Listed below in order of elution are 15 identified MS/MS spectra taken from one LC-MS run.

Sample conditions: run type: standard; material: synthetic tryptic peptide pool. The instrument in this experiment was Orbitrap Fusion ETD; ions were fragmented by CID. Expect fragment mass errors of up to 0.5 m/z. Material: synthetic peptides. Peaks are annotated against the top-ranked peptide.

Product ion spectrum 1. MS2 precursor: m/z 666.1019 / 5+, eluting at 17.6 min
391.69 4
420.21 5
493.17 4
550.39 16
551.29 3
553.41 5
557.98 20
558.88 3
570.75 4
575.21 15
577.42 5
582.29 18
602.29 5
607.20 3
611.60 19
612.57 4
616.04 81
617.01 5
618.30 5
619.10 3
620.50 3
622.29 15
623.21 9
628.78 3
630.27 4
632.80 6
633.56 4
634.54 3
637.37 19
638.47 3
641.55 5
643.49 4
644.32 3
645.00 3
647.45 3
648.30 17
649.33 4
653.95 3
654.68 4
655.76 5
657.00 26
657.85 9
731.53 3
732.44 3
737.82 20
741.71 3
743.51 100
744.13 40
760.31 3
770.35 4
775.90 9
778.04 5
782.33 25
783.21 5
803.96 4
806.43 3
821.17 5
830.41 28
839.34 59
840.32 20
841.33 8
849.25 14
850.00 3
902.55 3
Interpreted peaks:
493.17,y4+
622.29,y5+
782.33,y6+
839.34,y7+
550.39,y9++
743.51,b20+++
775.90,b21+++
830.41,b22+++
849.25,b23+++
783.21,y6+ isotope
840.32,y7+ isotope
Likeliest peptide: NSSYVHSSLHRHIISHSGNNPYGC(+57.02)EEC(+57.02)GK [probable]
Molecular formula: C138H208N46O47S2
Monoisotopic mass: 3325.4741 Da

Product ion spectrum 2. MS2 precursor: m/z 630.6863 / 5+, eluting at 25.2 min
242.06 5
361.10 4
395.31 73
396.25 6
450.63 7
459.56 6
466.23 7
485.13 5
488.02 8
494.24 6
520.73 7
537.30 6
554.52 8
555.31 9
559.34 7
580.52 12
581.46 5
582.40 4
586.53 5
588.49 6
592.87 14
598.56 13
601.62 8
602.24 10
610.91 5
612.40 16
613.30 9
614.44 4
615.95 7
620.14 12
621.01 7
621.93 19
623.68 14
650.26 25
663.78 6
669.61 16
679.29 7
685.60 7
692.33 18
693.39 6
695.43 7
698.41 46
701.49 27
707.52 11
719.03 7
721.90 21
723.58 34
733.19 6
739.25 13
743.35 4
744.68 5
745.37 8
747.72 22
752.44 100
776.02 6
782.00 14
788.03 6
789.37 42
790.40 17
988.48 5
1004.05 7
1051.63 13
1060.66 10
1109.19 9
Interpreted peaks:
466.23,y4+
789.37,y7+
395.31,y7++
721.90,y20+++
361.10,b4+
494.24,b10++
601.62,b13++
1004.05,b20++
669.61,b20+++
1060.66,b21++
707.52,b21+++
242.06,b3-H2O+
1051.63,b21-H2O++
650.26,b14++ or y17+++
692.33,y6+ or b7+
698.41,y19+++ or b15++
790.40,y7+ isotope
Likeliest peptide: GSDTDSEHSAAGSPPC(+57.02)HSPELLQPPEPGHR [probable]
Molecular formula: C130H197N41O49S
Monoisotopic mass: 3148.3905 Da

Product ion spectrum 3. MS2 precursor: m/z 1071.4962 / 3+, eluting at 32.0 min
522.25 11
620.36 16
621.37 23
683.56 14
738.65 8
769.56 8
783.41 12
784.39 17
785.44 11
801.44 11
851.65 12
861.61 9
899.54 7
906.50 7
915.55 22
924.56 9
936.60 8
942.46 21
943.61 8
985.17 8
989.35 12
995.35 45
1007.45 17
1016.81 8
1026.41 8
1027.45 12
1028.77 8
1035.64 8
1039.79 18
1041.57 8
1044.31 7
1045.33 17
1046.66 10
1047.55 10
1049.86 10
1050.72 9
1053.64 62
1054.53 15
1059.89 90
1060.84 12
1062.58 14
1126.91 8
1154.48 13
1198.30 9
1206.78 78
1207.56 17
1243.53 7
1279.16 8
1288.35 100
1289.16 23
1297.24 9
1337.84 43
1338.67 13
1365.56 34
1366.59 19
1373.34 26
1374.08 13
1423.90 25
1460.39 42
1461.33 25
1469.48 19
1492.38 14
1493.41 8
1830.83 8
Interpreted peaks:
942.46,y8+
1154.48,y10+
1365.56,y12+
683.56,y12++
1206.78,y22++
1288.35,y23++
1337.84,y24++
1373.34,y25++
1423.90,y26++
1492.38,y27++
995.35,y27+++
801.44,b7+
924.56,b17++
1469.48,b27++
861.61,y15-H2O++
1279.16,y23-H2O++
522.25,b5-NH3+
620.36,b6-H2O+
621.37,b6-NH3+
783.41,b7-H2O+
784.39,b7-NH3+
851.65,b16-H2O++
915.55,b17-H2O++
1460.39,b27-H2O++
785.44,b7-NH3+ isotope
943.61,y8+ isotope
1366.59,y12+ isotope
Likeliest peptide: QTHTAVYPSLNSSSVFQPNPDNHSVNDEK [probable]
Molecular formula: C137H206N40O50
Monoisotopic mass: 3211.4806 Da

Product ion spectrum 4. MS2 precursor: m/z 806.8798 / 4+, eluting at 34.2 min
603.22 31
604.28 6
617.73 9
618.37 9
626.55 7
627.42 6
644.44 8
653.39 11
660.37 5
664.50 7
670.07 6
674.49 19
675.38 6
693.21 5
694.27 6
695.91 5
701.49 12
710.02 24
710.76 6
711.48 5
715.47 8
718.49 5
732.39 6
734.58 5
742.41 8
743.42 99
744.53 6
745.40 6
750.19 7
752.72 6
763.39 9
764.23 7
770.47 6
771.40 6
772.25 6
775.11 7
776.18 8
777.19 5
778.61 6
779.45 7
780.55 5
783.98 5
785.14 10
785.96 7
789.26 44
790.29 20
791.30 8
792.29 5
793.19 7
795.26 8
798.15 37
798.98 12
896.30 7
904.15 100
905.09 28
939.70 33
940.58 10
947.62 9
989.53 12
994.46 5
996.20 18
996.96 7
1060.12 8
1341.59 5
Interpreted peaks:
795.26,y8+
670.07,y14++
734.58,y15++
904.15,y18++
603.22,y18+++
939.70,y19++
996.20,y20++
1060.12,y21++
989.53,y27+++
617.73,b9++
674.49,b10++
710.02,b11++
798.15,y23+++ or y16++
Likeliest peptide: MQYLHC(+57.02)C(+57.02)LQIAPNQEGMVQAGGQGHGLAR [probable]
Molecular formula: C134H214N44O41S4
Monoisotopic mass: 3223.4896 Da

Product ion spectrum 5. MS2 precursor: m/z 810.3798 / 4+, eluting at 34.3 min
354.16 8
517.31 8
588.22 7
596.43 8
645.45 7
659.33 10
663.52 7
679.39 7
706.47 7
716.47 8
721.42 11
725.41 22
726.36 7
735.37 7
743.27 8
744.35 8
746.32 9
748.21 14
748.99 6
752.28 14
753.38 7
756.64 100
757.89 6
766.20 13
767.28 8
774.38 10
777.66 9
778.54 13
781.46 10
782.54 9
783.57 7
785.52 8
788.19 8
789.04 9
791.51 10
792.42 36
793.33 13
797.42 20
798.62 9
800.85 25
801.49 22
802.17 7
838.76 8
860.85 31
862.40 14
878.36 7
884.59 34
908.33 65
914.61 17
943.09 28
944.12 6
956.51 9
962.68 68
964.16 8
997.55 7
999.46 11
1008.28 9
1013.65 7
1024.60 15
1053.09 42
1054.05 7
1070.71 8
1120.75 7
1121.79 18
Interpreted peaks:
725.41,y7+
862.40,y8+
999.46,y9+
1070.71,y10+
800.85,y15++
914.61,y17++
943.09,y18++
1024.60,y19++
1053.09,y20++
1121.79,y21++
748.21,y21+++
860.85,y24+++
908.33,y26+++
962.68,y27+++
1008.28,y28+++
354.16,b3+
517.31,b4+
588.22,b5+
659.33,b6+
756.64,b7+
997.55,b9+
596.43,b11++
706.47,b13++
1120.75,b21++
884.59,b8+ or y25+++
726.36,y7+ isotope
Likeliest peptide: SEHYAAPQLHGYGPMNVNMAAHHGAGAFFR [secure]
Molecular formula: C144H204N44O39S2
Monoisotopic mass: 3237.4774 Da

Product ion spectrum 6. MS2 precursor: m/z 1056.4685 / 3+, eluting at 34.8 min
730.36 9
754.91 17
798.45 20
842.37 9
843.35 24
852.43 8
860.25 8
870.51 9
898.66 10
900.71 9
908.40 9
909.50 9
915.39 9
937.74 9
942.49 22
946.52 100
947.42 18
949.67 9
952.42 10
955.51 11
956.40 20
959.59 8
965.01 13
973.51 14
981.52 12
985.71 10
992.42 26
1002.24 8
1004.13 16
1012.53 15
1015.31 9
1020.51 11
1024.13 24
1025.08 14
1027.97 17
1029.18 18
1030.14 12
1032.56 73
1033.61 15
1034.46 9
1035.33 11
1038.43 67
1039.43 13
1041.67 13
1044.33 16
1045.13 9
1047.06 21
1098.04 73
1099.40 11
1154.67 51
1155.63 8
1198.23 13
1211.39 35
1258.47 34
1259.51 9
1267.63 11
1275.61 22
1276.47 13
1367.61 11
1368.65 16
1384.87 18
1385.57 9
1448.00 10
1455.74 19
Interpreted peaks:
952.42,y8+
798.45,y14++
946.52,y17++
1004.13,y18++
1032.56,y19++
1098.04,y20++
1154.67,y21++
1211.39,y22++
1275.61,y23++
1368.65,y25++
1455.74,y27++
860.25,b8+
973.51,b9+
842.37,b8-H2O+
843.35,b8-NH3+
956.40,b9-NH3+
Likeliest peptide: QESSGEEIIMGDPAQSPESKDSTEMSLER [probable]
Molecular formula: C127H207N35O55S2
Monoisotopic mass: 3166.3918 Da

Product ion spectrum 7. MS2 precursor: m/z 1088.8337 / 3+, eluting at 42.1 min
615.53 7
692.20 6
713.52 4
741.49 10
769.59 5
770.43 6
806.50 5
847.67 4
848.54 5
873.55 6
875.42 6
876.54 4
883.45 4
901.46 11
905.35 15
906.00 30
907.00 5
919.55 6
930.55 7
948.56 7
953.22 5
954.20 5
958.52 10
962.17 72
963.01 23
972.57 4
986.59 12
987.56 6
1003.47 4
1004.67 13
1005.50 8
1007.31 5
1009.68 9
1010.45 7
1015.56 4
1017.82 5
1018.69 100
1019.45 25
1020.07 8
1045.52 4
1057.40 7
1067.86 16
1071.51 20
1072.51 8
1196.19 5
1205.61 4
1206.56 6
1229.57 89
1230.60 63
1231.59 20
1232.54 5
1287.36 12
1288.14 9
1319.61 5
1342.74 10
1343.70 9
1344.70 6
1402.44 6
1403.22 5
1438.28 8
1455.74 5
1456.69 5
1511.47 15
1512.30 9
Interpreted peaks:
875.42,y8+
1003.47,y9+
1229.57,y11+
1342.74,y12+
1455.74,y13+
1287.36,y23++
692.20,b7+
1007.31,b10+
905.35,b17++
962.17,b18++
1018.69,b19++
1511.47,b28++
986.59,y9-NH3+
1009.68,b19-H2O++
876.54,y8+ isotope
987.56,y9-NH3+ isotope
1230.60,y11+ isotope
1343.70,y12+ isotope
1456.69,y13+ isotope
Likeliest peptide: (-17.03)-QEAADGHPAM(+15.99)SSHFTQDLLPEQGIQDAFPK [probable]
Molecular formula: C142H210N38O49S
Monoisotopic mass: 3263.4830 Da

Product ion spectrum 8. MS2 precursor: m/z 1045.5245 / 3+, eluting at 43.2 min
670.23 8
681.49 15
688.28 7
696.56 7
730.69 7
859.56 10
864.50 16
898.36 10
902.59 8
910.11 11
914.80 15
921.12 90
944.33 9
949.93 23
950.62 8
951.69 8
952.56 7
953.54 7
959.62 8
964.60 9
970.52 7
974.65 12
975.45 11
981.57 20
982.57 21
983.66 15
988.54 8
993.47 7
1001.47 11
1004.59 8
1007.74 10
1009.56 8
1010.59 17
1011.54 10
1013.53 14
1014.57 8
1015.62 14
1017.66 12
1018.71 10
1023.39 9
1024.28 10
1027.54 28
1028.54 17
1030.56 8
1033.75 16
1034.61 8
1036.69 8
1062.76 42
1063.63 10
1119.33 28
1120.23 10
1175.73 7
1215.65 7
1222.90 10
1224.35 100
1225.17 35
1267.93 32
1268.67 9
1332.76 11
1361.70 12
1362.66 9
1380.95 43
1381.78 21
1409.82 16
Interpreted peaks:
1361.70,y12+
681.49,y12++
859.56,y16++
910.11,y17++
1062.76,y20++
1119.33,y21++
1175.73,y22++
1224.35,y23++
1267.93,y24++
1380.95,y26++
921.12,y26+++
688.28,b7+
898.36,b9+
670.23,b7-H2O+
993.47,b10-H2O+
970.52,b20-H2O++
949.93,y27+++ or b28+++
1362.66,y12+ isotope
Likeliest peptide: DGDSPESPILGTFTGAEVPSHLTSNSHILR [probable]
Molecular formula: C135H212N38O48
Monoisotopic mass: 3133.5316 Da

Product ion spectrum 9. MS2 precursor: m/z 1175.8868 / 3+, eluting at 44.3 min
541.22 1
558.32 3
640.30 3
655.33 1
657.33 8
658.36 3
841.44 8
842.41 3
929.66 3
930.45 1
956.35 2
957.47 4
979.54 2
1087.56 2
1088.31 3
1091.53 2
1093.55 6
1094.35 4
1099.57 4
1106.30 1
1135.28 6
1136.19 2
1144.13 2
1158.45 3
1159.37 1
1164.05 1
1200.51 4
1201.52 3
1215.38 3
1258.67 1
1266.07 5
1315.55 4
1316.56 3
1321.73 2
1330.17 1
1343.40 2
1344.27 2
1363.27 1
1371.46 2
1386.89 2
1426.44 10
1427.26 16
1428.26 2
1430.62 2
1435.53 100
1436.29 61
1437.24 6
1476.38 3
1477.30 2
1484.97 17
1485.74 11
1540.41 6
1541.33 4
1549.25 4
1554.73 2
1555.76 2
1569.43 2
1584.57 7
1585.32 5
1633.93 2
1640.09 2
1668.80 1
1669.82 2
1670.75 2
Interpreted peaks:
841.44,y6+
956.35,y7+
1200.51,y9+
1315.55,y10+
929.66,y14++
1135.28,y18++
1215.38,y19++
1435.53,y23++
1484.97,y24++
1584.57,y26++
558.32,b5+
657.33,b6+
1668.80,b15+
1426.44,y23-H2O++
640.30,b6-NH3+
1427.26,b24-H2O++
842.41,y6+ isotope
1201.52,y9+ isotope
1316.56,y10+ isotope
Likeliest peptide: MVQAQVPNQTC(+57.02)PNTVWKIDDLMDWHQENK [secure]
Molecular formula: C152H233N43O48S3
Monoisotopic mass: 3524.6275 Da

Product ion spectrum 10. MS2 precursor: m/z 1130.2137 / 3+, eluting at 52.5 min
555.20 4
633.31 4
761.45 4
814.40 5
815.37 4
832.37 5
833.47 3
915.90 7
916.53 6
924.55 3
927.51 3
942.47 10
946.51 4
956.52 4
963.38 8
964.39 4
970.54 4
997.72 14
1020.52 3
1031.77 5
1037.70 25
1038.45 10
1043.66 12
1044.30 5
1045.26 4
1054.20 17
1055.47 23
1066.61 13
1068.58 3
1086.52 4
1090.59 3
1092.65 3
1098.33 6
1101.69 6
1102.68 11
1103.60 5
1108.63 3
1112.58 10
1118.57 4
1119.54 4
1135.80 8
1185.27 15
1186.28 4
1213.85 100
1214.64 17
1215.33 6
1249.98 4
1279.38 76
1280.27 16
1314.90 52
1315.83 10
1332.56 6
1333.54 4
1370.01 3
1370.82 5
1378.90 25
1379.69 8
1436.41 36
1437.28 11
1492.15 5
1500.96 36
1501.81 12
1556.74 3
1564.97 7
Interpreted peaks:
970.54,y8+
915.90,y16++
997.72,y17++
1054.20,y18++
1135.80,y19++
1185.27,y20++
1213.85,y21++
1279.38,y22++
1314.90,y23++
1436.41,y25++
1500.96,y26++
1564.97,y27++
1043.66,y27+++
633.31,b5+
761.45,b6+
832.37,b7+
963.38,b8+
1020.52,b9+
1119.54,b10+
1068.58,y9-NH3+
1037.70,y27-H2O+++
1378.90,y24++ or b24-H2O++
833.47,b7+ isotope
964.39,b8+ isotope
Likeliest peptide: FLQEDQAMGVYLYGELMVSEDARQQQLAR [secure]
Molecular formula: C147H230N40O48S2
Monoisotopic mass: 3387.6228 Da

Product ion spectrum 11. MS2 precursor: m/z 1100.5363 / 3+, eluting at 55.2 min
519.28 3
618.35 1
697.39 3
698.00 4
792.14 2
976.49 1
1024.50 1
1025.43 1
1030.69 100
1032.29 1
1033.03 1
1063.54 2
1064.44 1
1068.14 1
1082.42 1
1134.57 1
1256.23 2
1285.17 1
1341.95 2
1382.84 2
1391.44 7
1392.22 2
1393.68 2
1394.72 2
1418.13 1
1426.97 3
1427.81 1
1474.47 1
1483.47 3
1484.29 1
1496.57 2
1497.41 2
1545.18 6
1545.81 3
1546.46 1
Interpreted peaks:
519.28,y4+
1391.44,b25++
1426.97,b26++
1483.47,b27++
Likeliest peptide: LALENM(+15.99)TKATELEDIYQDAASNMLVAIC(+57.02)R [probable]
Molecular formula: C139H231N37O49S3
Monoisotopic mass: 3298.5884 Da

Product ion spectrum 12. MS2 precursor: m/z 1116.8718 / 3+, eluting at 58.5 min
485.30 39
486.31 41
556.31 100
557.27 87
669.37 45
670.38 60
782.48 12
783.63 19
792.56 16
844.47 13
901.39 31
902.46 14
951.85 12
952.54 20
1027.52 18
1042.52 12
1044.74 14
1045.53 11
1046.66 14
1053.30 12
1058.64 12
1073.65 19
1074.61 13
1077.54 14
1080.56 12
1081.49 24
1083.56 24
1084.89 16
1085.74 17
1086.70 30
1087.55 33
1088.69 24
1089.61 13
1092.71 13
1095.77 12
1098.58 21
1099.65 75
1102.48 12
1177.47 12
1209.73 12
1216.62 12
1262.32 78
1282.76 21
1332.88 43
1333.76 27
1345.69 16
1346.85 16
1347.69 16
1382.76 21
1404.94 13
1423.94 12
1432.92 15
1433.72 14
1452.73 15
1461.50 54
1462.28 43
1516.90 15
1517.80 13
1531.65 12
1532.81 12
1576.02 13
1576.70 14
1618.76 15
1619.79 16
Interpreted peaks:
844.47,y7+
901.39,y8+
1087.55,y9+
1216.62,y10+
1345.69,y11+
1531.65,y12+
1618.76,y13+
951.85,y15++
1086.70,y18++
1332.88,y22++
1432.92,y24++
1461.50,y25++
1576.02,y27++
485.30,b5+
1177.47,b11+
1347.69,b13+
792.56,b15++
783.63,b15-H2O++
1423.94,b25++ or y24-H2O++
902.46,y8+ isotope
1088.69,y9+ isotope
1346.85,y11+ isotope
1532.81,y12+ isotope
1619.79,y13+ isotope
Likeliest peptide: TPTQGTVTFEDVAVHFSWEEWGLLDEAQR [probable]
Molecular formula: C151H218N38O49
Monoisotopic mass: 3347.5735 Da

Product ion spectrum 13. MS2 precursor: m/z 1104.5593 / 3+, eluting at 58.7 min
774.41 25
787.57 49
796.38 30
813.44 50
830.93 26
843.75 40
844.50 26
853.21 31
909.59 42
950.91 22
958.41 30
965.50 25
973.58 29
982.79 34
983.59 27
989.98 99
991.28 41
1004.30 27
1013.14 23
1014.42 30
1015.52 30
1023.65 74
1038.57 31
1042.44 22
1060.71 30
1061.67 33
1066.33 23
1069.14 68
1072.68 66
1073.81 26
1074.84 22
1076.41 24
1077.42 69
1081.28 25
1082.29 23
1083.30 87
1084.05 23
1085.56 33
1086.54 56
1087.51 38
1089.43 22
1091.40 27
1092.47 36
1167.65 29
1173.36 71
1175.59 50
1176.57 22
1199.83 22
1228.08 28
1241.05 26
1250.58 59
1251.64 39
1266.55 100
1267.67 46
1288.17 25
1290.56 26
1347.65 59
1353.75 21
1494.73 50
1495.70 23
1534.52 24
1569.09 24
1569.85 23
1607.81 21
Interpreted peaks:
813.44,y7+
1175.59,y10+
1290.56,y11+
1347.65,y12+
1494.73,y13+
1607.81,y14+
1023.65,y18++
1081.28,y19++
1038.57,b9+
1266.55,b11+
1353.75,b12+
796.38,b14++
853.21,b15++
909.59,b16++
982.79,b17++
1069.14,b19++
1199.83,b21++
1250.58,b22++
1241.05,b22-H2O++
1176.57,y10+ isotope
1267.67,b11+ isotope
1495.70,y13+ isotope
Likeliest peptide: (-17.03)-QVLSDLQRDLDSHTLIM(+15.99)GDFNTPLSILDR [probable]
Molecular formula: C143H231N39O49S
Monoisotopic mass: 3310.6504 Da

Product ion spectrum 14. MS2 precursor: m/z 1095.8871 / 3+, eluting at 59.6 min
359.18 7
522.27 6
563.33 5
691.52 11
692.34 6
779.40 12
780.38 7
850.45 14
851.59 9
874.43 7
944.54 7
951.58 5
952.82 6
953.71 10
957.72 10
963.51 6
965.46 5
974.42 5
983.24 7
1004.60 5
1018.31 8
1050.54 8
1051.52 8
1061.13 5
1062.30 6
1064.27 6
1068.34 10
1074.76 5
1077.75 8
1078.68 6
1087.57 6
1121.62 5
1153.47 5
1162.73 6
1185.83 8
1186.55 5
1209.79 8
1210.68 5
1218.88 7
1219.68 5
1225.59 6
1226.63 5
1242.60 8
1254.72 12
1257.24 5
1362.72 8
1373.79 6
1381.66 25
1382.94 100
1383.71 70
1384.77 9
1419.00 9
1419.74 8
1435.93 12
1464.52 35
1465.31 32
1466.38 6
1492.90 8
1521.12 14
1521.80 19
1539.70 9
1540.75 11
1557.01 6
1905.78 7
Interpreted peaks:
563.33,y4+
779.40,y6+
850.45,y7+
963.51,y8+
1050.54,y9+
1121.62,y10+
1381.66,y12+
691.52,y12++
1539.70,y14+
1185.83,y21++
1242.60,y22++
1382.94,y25++
1464.52,y26++
1521.12,y27++
359.18,b3+
522.27,b4+
952.82,b17++
1218.88,b22++
1419.00,b26++
1521.80,y14-H2O+
1051.52,y19-H2O++
1373.79,y25-H2O++
1209.79,b22-H2O++
780.38,y6+ isotope
851.59,y7+ isotope
1540.75,y14+ isotope
Likeliest peptide: NMLYPLALSYLC(+57.02)HAVSAPYASLASELFQR [secure]
Molecular formula: C150H229N37O42S2
Monoisotopic mass: 3284.6362 Da

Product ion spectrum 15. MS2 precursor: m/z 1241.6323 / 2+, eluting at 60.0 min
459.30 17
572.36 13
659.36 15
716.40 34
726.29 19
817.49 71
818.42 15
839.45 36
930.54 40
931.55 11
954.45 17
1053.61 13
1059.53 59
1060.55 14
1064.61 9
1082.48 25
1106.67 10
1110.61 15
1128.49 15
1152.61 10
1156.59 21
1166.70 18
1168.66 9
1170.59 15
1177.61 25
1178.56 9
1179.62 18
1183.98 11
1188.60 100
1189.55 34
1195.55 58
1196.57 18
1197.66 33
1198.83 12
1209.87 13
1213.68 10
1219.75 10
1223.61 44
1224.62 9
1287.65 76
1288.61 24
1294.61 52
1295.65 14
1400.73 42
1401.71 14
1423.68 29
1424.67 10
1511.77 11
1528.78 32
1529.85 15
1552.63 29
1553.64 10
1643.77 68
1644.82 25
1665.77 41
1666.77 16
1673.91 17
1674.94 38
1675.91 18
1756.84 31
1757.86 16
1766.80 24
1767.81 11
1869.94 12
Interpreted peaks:
459.30,y5+
572.36,y6+
659.36,y7+
716.40,y8+
817.49,y9+
930.54,y10+
1059.53,y11+
1188.60,y12+
1287.65,y13+
1400.73,y14+
1528.78,y15+
1643.77,y16+
1756.84,y17+
1869.94,y18+
1183.98,y23++
726.29,b7+
839.45,b8+
954.45,b9+
1082.48,b10+
1195.55,b11+
1294.61,b12+
1423.68,b13+
1552.63,b14+
1665.77,b15+
1766.80,b16+
1170.59,y12-H2O+
1511.77,y15-NH3+
1177.61,b11-H2O+
818.42,y9+ isotope
931.55,y10+ isotope
1060.55,y11+ isotope
1189.55,y12+ isotope
1196.57,b11+ isotope
1288.61,y13+ isotope
1295.65,b12+ isotope
1401.71,y14+ isotope
1424.67,b13+ isotope
1529.85,y15+ isotope
1553.64,b14+ isotope
1644.82,y16+ isotope
1666.77,b15+ isotope
1757.86,y17+ isotope
1767.81,b16+ isotope
Likeliest peptide: DPDIGDLLDQLVEEITGSLSGPAK [secure]
Molecular formula: C107H176N26O41
Monoisotopic mass: 2481.2486 Da